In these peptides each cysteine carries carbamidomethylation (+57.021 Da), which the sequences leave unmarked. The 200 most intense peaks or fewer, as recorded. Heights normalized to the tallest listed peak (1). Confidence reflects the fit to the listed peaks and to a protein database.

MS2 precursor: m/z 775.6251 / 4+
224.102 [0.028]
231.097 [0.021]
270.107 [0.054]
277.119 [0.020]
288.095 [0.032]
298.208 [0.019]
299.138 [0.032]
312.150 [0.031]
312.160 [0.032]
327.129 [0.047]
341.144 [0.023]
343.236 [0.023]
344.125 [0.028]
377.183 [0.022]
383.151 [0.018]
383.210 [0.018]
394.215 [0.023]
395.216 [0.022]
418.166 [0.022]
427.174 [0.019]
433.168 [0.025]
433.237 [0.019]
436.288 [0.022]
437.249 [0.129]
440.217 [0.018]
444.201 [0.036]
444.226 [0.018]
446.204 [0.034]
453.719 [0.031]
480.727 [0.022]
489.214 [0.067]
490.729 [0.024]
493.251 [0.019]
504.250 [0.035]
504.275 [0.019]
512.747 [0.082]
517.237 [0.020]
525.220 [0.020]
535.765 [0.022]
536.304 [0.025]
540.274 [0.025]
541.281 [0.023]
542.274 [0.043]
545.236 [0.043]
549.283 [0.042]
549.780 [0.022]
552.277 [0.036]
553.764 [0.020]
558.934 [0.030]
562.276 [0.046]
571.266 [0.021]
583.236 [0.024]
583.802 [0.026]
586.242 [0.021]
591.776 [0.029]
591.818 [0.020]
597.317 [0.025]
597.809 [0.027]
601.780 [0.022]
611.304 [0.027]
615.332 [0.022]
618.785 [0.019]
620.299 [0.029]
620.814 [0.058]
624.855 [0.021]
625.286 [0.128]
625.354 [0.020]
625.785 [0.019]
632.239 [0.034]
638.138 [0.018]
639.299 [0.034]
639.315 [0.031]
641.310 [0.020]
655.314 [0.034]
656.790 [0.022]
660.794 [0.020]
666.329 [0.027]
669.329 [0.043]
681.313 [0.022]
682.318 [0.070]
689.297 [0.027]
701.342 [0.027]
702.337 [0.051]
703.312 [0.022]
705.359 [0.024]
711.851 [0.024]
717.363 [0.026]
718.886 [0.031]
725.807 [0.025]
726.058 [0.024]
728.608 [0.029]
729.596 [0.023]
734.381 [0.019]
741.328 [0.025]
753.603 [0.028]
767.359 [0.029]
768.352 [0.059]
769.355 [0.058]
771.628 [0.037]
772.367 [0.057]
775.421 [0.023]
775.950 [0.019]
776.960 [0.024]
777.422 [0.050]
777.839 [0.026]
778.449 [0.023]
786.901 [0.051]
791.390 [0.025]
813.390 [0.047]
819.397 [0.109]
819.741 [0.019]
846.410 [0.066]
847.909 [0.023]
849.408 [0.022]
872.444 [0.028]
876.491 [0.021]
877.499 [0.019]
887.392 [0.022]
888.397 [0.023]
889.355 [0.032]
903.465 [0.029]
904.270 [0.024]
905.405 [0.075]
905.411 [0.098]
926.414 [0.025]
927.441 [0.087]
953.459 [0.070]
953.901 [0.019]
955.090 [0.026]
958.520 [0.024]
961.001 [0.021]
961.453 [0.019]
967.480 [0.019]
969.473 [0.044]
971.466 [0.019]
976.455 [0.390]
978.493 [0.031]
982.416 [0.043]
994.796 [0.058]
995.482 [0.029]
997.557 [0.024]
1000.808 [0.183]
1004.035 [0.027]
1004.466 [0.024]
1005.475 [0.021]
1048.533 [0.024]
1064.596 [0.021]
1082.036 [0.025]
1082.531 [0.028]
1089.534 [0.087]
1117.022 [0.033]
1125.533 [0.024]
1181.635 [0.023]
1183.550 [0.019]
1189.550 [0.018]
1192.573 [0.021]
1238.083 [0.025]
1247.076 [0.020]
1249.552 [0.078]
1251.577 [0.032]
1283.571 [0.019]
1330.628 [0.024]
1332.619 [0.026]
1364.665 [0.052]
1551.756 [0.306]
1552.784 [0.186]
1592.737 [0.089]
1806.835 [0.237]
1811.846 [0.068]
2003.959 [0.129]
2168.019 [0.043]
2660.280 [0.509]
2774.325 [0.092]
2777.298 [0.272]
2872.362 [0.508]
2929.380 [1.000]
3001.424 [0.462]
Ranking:
1) VAGPDGFARPEPVDVETLCLAHSEDYVR (99%)
Modified residues: only the fixed ones
Molecular formula: C135H207N37O45S
Theoretical neutral mass: 3098.4767 Da
Mass error: -1.8 ppm
Matched intensity: 43%
Bonds covered: 17 of 27
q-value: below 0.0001
Source protein: Deacetylase (CCNA_03763, A0A0H3CD28)
Residues: 40-67
Organism: Caulobacter vibrioides
Order not shown by the fragments: P4-D5, G6-F7, A8-P12, E16-L18, Y26-R28
What each peak is: 231.10 [internal ET]; 270.11 [internal GPD]; 327.13 [internal GPDG]; 341.14 [internal AGPD]; 437.25 [y3]; 440.22 [b5]; 444.20 [y7-18^2+]; 540.27 [b11-18^2+]; 552.28 [y4]; 625.29 [y10^2+]; 625.79 [y10^2+ isotope]; 641.31 [internal PVDVET]; 681.31 [y5]; 768.35 [y6]; 769.36 [y6 isotope]; 819.40 [y21^3+]; 846.41 [y14^2+]; 887.39 [y7-18]; 888.40 [y7-18 isotope]; 905.41 [y7]; 953.46 [y16^2+]; 976.46 [y8]; 1000.81 [y27^3+]; 1089.53 [y9]; 1249.55 [y10]; 1330.63 [y23^2+]; 1592.74 [y13]; 1806.84 [y15]; 2660.28 [y23]; 2872.36 [y25]; 2929.38 [y26]

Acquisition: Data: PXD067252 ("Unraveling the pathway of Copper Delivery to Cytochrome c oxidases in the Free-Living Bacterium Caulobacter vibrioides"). Derived from Caulobacter vibrioides NA1000. Experimental condition: strain: NA1000; material: whole cells. Digestion enzyme: trypsin. Instrument | timsTOF Pro.